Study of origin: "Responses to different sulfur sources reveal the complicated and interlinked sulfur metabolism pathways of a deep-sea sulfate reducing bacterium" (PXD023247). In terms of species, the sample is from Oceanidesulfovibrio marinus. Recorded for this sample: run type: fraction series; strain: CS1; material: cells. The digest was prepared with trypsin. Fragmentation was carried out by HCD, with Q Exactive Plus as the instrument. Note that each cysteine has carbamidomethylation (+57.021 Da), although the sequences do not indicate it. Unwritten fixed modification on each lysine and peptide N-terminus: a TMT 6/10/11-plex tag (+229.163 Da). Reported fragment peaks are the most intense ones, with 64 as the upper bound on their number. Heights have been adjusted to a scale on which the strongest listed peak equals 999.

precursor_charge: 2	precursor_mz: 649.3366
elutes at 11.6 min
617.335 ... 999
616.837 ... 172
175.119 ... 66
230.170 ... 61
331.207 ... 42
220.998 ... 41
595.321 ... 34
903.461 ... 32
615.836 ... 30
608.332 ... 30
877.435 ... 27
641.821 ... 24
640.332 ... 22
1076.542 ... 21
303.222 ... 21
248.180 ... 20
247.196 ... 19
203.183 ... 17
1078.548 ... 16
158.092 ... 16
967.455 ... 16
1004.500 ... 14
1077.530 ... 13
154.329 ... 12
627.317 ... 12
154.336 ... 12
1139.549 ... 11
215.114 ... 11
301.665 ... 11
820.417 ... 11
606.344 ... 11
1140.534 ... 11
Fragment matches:
mz,ion
158.09,y1-17
175.12,y1
215.11,y2-17
230.17,whole tag
303.22,a1
331.21,y3
617.34,parent-64^2+
640.33,parent-18^2+
820.42,y8
903.46,b7-64
967.46,b7
Peptide call: TM[Oxidation]SATTEVGR
Confidence: 0.90
Mass error: +3.1 ppm
Intensity explained: 70%
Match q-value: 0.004
Measured neutral mass: 1296.659 Da
Residues whose order the peaks leave open: T1-M2, S3-E7, V8-G9